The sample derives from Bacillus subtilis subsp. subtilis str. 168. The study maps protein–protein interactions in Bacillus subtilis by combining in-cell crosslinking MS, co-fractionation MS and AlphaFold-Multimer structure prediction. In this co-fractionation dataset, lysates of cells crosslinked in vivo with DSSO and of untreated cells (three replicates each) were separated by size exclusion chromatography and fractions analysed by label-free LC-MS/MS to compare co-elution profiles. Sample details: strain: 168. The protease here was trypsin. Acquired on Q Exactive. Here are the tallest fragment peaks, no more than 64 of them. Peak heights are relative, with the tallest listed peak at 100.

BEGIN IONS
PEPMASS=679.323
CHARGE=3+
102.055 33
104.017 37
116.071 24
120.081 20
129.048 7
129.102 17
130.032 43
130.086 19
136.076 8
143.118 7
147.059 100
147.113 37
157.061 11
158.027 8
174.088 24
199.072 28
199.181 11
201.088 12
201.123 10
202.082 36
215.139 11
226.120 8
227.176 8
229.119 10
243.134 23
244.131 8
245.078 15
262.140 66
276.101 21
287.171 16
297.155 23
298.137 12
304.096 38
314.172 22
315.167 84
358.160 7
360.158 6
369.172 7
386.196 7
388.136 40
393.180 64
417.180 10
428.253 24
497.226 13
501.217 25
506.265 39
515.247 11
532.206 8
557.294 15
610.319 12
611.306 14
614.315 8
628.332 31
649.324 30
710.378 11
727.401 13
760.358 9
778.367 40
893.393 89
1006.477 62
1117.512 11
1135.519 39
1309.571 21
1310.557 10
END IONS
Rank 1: NSLIEAVC[+71.0371]ELDEE[+14.0157]LMDK - 40%
Peaks accounted for:
893.393 → y7
315.167 → b3
262.140 → y2
393.180 → y3
1006.477 → y8
778.367 → y6
388.136 → int. DEE[+14.0157]
1135.519 → y9
506.265 → y4
304.096 → int. C[+71.0371]E
147.113 → y1
202.082 → b2
102.055 → immonium E
628.332 → b6
649.324 → y5
501.217 → int. LDEE[+14.0157]
174.088 → a2
428.253 → b4
297.155 → b3-H2O
243.134 → int. IE
314.172 → int. IEA
1309.571 → y10
276.101 → int. C[+71.0371]E-CO
130.086 → y1-NH3
129.102 → y1-H2O
287.171 → a3
245.078 → int. DE
557.294 → b5
611.306 → b6-NH3
727.401 → b7
201.088 → int. EA
610.319 → b6-H2O
298.137 → b3-NH3
215.139 → int. IE-CO
199.181 → int. LI-CO
710.378 → b7-NH3
1117.512 → y9-H2O
229.119 → int. LD
417.180 → int. C[+71.0371]EL
201.123 → int. SL
760.358 → y6-H2O
227.176 → int. LI
532.206 → int. C[+71.0371]ELD
244.131 → y2-H2O
358.160 → int. ELD
386.196 → int. EE[+14.0157]L
360.158 → int. LMD